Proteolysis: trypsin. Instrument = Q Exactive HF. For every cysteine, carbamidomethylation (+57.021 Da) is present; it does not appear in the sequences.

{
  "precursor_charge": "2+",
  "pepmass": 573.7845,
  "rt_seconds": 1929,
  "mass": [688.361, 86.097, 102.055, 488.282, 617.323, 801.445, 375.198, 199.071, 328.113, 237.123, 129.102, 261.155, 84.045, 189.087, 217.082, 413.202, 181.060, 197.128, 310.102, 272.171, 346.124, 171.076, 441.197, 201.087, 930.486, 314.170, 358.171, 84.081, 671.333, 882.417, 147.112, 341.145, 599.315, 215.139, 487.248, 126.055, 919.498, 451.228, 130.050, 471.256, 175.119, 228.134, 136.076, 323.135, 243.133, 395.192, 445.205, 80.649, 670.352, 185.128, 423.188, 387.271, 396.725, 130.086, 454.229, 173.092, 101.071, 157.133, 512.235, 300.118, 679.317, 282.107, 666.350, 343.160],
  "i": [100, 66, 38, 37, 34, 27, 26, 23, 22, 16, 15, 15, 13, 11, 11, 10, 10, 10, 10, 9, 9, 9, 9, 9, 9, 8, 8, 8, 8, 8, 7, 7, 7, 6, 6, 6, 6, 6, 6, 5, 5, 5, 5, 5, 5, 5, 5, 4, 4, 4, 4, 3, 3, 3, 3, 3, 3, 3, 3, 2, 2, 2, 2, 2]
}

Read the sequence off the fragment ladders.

The precursor appears at m/z 573.7845 with charge 2+; its neutral mass is 1145.554 Da.

The y series goes from the C-terminus, and its starting value is water plus a proton (19.018):
y1 147.112: +128.094 = K
y2 261.155: +114.043 = N
y3 375.198: +114.043 = N
y4 488.282: +113.084 = L/I
y5 617.323: +129.041 = E
y6 688.361: +71.038 = A
y7 801.445: +113.084 = L/I
y8 930.486: +129.041 = E
Mass difference, last y ion to MH+: 216.08 = perhaps D + T, or E + S (order unknown)

Stepping through the b ions from the N-terminus, beginning from a proton (1.007):
b2 217.082: +216.075 = perhaps D + T, or E + S (order unknown)
b3 346.124: +129.042 = E

So far the sequence reads [216.075]ELAELNNK, with masses in place of the unread parts. Read L as L or I.

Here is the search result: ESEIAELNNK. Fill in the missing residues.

216.075 Da is ES, whose residues add up to 216.075.
Whole peptide: calculated 1145.556 Da, measured 1145.554.

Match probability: 0.99
Assignments: 84.045 is E-H2O immonium, 84.081 is K-NH3 immonium, 86.097 is L/I immonium, 102.055 is a1+, 129.102 is y1-H2O+, 130.086 is y1-NH3+, 147.112 is y1+, 157.133 is internal IA-CO, 173.092 is internal AE-CO, 185.128 is internal IA, 189.087 is a2+, 199.071 is b2-H2O+, 201.087 is internal AE, 215.139 is internal EI-CO, 217.082 is b2+, 228.134 is internal LN, 243.133 is internal EI, 261.155 is y2+, 314.170 is internal EIA, 328.113 is b3-H2O+, 346.124 is b3+, 358.171 is y3-NH3+, 375.198 is y3+, 441.197 is b4-H2O+, 471.256 is y4-NH3+, 488.282 is y4+, 512.235 is b5-H2O+, 599.315 is y5-H2O+, 617.323 is y5+, 670.352 is y6-H2O+, 671.333 is y6-NH3+, 688.361 is y6+, 801.445 is y7+, 930.486 is y8+